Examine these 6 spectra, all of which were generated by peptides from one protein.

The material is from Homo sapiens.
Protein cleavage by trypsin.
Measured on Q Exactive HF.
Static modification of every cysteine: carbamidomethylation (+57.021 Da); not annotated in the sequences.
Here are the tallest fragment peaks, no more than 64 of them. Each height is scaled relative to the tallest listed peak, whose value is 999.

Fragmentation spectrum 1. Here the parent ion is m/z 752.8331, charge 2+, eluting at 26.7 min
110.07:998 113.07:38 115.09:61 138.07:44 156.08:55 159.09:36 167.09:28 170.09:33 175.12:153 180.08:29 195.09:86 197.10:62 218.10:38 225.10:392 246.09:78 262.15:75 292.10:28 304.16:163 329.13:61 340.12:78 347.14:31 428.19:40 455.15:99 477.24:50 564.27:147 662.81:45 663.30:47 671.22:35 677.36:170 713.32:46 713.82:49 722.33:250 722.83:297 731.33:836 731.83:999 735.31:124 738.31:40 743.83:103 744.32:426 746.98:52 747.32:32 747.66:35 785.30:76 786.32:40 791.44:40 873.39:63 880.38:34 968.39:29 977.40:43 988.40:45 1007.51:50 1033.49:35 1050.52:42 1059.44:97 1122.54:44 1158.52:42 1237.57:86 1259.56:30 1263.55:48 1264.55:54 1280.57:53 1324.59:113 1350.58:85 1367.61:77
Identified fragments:
175.12  y1
262.15  y2
477.24  y5
564.27  y6
677.36  y7
1050.52  y10
1280.57  y12
1367.61  y13
225.10  b2
340.12  b3
455.15  b4
671.22  b6
1033.49  y10-NH3
1263.55  y12-NH3
1350.58  y13-NH3
197.10  a2
743.83  prec-H2O^2+
744.32  prec-NH3^2+
110.07  imm(H)
1264.55  y12-NH3 isotope
Likeliest peptide: HSDDSER(+0.98)LSGSASR
Chance of being right: 0.90

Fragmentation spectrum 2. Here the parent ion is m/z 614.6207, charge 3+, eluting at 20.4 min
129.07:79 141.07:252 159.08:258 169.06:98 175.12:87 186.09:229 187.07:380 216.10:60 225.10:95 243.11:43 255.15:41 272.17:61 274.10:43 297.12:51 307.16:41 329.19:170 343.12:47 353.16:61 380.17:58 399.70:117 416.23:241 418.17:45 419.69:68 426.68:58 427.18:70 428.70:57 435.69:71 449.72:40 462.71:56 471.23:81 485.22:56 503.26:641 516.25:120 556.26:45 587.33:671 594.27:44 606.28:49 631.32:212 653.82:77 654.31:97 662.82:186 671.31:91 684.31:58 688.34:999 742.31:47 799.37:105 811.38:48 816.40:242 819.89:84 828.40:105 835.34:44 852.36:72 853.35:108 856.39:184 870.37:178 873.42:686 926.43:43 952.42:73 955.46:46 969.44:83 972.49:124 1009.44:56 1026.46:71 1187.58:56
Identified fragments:
175.12  y1
272.17  y2
329.19  y3
416.23  y4
503.26  y5
631.32  y6
688.34  y7
816.40  y8
873.42  y9
972.49  y10
1187.58  y12
662.82  y13^2+
828.40  y16^2+
187.07  b2
274.10  b3
742.31  b7
870.37  b8
435.69  b8^2+
969.44  b9
485.22  b9^2+
1026.46  b10
255.15  y2-NH3
307.16  y6-H2O^2+
671.31  y7-NH3
799.37  y8-NH3
399.70  y8-H2O^2+
856.39  y9-NH3
428.70  y9-NH3^2+
955.46  y10-NH3
653.82  y13-H2O^2+
654.31  y13-NH3^2+
819.89  y16-NH3^2+
169.06  b2-H2O
343.12  b4-H2O
852.36  b8-H2O
853.35  b8-NH3
426.68  b8-H2O^2+
427.18  b8-NH3^2+
952.42  b9-NH3
1009.44  b10-NH3
159.08  a2
186.09  int(GQ)
216.10  int(SQ)
225.10  int(HS)
243.11  int(GQG)
353.16  int(HSQ)
Likeliest peptide: ADSSR(+0.98)HSQVGQGQSSGPR
Chance of being right: 0.90

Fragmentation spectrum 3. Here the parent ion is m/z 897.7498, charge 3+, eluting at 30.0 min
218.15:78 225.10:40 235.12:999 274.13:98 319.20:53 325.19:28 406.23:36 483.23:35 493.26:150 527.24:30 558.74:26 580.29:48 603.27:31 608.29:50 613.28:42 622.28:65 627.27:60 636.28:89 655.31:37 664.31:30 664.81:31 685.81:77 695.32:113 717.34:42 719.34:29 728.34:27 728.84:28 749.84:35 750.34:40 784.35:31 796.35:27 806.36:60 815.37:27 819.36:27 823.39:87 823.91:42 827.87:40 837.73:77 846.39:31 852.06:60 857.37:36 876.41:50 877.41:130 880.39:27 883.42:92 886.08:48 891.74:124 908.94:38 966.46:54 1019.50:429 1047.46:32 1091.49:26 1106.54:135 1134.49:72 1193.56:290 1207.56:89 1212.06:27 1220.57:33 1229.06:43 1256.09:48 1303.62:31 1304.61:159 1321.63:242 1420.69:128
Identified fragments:
218.15  y2
319.20  y3
406.23  y4
493.26  y5
608.29  y6
695.32  y7
823.39  y8
1019.50  y10
1106.54  y11
1193.56  y12
1321.63  y13
1420.69  y14
908.94  y18^2+
966.46  y19^2+
1229.06  y24^2+
852.06  y25^3+
235.12  b2
603.27  b6
1047.46  b10
1134.49  b11
636.28  b12^2+
685.81  b13^2+
749.84  b14^2+
806.36  y8-NH3
1303.62  y13-H2O
1304.61  y13-NH3
1220.57  y24-NH3^2+
274.13  b3-H2O
857.37  b8-H2O
558.74  b11-H2O^2+
627.27  b12-H2O^2+
784.35  b15-H2O^2+
827.87  b16-H2O^2+
876.41  b17-H2O^2+
1091.49  b21-NH3^2+
891.74  prec-H2O^3+
225.10  int(SH)
325.19  int(PVQ)
527.24  int(PVQSD)
750.34  b14^2+ isotope
Likeliest peptide: HPGSSHR(+0.98)DTASHVQSSPVQSDSSTAK
Chance of being right: 0.90

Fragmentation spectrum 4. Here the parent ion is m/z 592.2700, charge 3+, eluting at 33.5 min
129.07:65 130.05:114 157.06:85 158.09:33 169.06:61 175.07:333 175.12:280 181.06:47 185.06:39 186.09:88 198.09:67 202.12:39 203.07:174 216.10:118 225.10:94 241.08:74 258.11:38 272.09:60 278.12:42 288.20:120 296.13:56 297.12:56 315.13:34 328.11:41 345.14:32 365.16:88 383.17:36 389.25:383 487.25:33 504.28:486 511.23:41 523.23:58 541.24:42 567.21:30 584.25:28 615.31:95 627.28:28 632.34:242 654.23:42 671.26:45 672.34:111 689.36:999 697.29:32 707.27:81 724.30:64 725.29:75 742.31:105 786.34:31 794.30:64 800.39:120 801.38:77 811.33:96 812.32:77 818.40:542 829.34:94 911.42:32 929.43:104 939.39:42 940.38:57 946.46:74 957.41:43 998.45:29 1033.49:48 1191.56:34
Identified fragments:
175.12  y1
288.20  y2
389.25  y3
504.28  y4
632.34  y5
689.36  y6
818.40  y7
946.46  y8
1033.49  y9
1191.56  y11
203.07  b2
742.31  b7
829.34  b8
957.41  b9
158.09  y1-NH3
487.25  y4-NH3
615.31  y5-NH3
672.34  y6-NH3
800.39  y7-H2O
929.43  y8-NH3
185.06  b2-H2O
272.09  b3-H2O
567.21  b5-NH3
724.30  b7-H2O
725.29  b7-NH3
811.33  b8-H2O
812.32  b8-NH3
939.39  b9-H2O
940.38  b9-NH3
175.07  a2
186.09  int(GQ)
198.09  int(SQ-H2O)
216.10  int(SQ)
225.10  int(HS)
258.11  int(QE)
278.12  int(HSA-H2O)
296.13  int(HSA)
297.12  int(QEG-H2O)
315.13  int(QEG)
345.14  int(SQE)
383.17  int(HSAS)
Likeliest peptide: DSSR(+0.98)HSASQEGQDTIR
Chance of being right: 0.90

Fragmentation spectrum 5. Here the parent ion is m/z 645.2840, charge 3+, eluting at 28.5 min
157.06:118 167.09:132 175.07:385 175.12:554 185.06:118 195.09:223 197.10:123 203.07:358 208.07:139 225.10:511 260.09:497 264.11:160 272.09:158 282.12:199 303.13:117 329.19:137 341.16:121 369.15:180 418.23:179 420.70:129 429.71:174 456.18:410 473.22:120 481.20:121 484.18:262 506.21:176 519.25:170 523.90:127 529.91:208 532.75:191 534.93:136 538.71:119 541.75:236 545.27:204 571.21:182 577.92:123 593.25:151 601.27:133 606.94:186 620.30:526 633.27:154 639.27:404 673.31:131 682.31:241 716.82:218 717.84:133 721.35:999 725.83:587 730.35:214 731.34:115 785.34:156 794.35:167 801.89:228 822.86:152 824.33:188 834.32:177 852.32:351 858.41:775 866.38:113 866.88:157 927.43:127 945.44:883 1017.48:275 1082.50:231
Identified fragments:
175.12  y1
519.25  y4
620.30  y5
721.35  y6
858.41  y7
429.71  y7^2+
945.44  y8
473.22  y8^2+
1082.50  y9
541.75  y9^2+
682.31  y12^2+
725.83  y13^2+
794.35  y14^2+
822.86  y15^2+
866.38  y16^2+
577.92  y16^3+
606.94  y17^3+
203.07  b2
484.18  b5
571.21  b6
852.32  b9
538.71  b11^2+
420.70  y7-H2O^2+
927.43  y8-H2O
532.75  y9-H2O^2+
673.31  y12-H2O^2+
716.82  y13-H2O^2+
185.06  b2-H2O
272.09  b3-H2O
834.32  b9-H2O
175.07  a2
456.18  a5
824.33  a9
639.27  prec-H2O^3+
167.09  int(GH-CO)
195.09  int(GH)
197.10  int(HS-CO)
225.10  int(HS)
264.11  int(SGH-H2O)
282.12  int(SGH)
369.15  int(SSGH)
866.88  y16^2+ isotope
Likeliest peptide: DSSGHSGSHHSHTTSQER
Chance of being right: 0.90

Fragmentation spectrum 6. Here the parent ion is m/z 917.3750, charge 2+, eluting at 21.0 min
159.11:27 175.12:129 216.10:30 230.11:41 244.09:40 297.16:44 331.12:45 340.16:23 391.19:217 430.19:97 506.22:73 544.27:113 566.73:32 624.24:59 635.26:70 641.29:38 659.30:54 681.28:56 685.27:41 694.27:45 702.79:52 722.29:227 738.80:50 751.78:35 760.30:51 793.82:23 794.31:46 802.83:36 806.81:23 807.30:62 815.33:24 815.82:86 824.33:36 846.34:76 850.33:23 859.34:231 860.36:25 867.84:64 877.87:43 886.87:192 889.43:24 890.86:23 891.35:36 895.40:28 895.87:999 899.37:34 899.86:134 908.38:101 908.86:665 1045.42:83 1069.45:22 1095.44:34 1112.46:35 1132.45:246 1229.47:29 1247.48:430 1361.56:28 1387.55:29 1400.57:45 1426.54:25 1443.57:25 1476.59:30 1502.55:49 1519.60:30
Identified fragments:
175.12  y1
391.19  y3
506.22  y4
635.26  y5
722.29  y6
1045.42  y9
1132.45  y10
566.73  y10^2+
1247.48  y11
624.24  y11^2+
702.79  y12^2+
1519.60  y13
760.30  y13^2+
824.33  y14^2+
867.84  y15^2+
430.19  b4
1112.46  b10
1443.57  b13
1229.47  y11-H2O
1387.55  y12-NH3
694.27  y12-NH3^2+
1502.55  y13-NH3
751.78  y13-NH3^2+
815.33  y14-H2O^2+
815.82  y14-NH3^2+
297.16  b3-H2O
685.27  b6-NH3
1095.44  b10-NH3
1426.54  b13-NH3
159.11  a2
908.38  prec-H2O^2+
908.86  prec-NH3^2+
216.10  int(SQ)
244.09  int(QD)
331.12  int(SQD)
Likeliest peptide: VSQDR(+0.98)DSEGHSEDSER
Chance of being right: 0.90

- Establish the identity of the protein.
  Filaggrin (FLG, P20930).